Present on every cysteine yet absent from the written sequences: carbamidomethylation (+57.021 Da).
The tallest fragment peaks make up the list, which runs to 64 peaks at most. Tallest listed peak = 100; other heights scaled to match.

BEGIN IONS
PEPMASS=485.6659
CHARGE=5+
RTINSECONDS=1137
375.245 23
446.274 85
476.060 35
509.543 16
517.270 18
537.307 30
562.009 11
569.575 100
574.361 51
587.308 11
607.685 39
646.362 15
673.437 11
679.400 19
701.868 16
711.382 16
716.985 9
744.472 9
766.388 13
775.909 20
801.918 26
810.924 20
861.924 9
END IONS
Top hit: MEETLHKRIIGQDEAVKAISR - highly likely
Modifications: none
Molecular formula: C103H178N32O33S
Precursor error: -1.0 ppm
Matched intensity: 36%
Bond coverage: 7 of 20
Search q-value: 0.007
Observed mass: 2423.293 Da
Marked peaks:
- y4, 446.274
- y5, 574.361
- y16 3+, 607.685
- y15 3+, 562.009
- y11 2+, 587.308
- y6, 673.437
- y7, 744.472

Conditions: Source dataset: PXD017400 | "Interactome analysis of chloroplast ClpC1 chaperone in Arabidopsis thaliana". The sample derives from Arabidopsis thaliana. Recorded for this sample: material: rosette leaf, StrepTactin affinity eluate. The proteins had been digested by trypsin. The instrument used was Q Exactive.